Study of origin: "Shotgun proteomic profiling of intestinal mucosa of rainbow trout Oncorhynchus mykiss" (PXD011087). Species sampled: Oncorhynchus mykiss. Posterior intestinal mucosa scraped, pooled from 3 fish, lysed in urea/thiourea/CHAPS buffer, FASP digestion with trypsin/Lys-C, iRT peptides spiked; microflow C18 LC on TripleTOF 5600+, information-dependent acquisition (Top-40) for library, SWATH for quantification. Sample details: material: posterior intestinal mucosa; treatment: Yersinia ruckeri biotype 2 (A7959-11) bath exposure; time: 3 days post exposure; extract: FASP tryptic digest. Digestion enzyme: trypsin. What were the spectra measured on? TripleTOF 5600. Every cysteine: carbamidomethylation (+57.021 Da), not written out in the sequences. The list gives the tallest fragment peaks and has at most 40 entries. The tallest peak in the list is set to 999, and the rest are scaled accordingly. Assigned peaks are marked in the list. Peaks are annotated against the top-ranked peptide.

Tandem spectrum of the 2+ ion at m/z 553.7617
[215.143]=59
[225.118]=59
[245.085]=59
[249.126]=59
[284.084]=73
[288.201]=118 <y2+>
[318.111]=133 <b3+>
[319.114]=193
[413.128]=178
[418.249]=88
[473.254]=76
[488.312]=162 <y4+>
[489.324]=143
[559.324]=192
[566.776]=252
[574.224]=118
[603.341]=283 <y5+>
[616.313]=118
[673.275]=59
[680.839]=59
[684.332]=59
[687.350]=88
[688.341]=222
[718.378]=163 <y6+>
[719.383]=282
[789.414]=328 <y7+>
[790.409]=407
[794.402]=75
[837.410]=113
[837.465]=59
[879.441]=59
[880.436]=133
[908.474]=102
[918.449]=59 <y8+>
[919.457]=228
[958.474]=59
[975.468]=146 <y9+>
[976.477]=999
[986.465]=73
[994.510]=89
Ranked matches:
1) MGEADDSLLR: 0.99
PTMs: none; Molecular formula: C44H75N13O18S; Calculated mass: 1105.5074 Da; Intensity explained: 22%; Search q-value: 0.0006; Residues the ladder does not order: S7-L8, L9-R10